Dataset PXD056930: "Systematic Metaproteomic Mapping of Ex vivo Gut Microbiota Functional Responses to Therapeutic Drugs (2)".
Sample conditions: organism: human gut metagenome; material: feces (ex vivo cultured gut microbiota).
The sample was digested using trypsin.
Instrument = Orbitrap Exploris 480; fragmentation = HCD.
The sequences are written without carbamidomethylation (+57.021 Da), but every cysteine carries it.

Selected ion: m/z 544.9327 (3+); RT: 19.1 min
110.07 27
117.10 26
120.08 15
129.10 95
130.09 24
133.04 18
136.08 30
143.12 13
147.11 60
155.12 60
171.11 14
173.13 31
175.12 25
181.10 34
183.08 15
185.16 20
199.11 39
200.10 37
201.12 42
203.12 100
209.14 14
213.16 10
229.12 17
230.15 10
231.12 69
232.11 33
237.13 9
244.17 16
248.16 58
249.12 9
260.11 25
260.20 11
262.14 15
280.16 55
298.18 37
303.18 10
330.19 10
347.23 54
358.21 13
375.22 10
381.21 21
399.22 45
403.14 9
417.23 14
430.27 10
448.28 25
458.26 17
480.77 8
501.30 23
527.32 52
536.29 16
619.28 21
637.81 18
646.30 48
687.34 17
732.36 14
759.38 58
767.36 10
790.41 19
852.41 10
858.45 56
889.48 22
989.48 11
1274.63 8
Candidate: VCVCAADRTPQIDK
Confidence in the match: 90%
Elemental formula: C66H113N21O23S2 | Calculated mass: 1631.7760 Da | Mass error: +0.2 ppm | Explained intensity: 18% | Bond coverage: 6 of 13 | Measured neutral mass: 1631.776 Da
Peaks accounted for: 147.11 -> y1, 262.14 -> y2, 375.22 -> y3, 637.81 -> y11²⁺, 687.34 -> y12²⁺, 767.36 -> y13²⁺, 260.11 -> b2, 129.10 -> y1-H2O, 130.09 -> y1-NH3, 232.11 -> a2, 133.04 -> Imm-C(cam)
Probable co-eluting peptide: VMVICQNPK [z=2] - 231.12 -> b2, 244.17 -> y2, 330.19 -> b3, 358.21 -> y3, 646.30 -> y5, 759.38 -> y6, 858.45 -> y7, 989.48 -> y8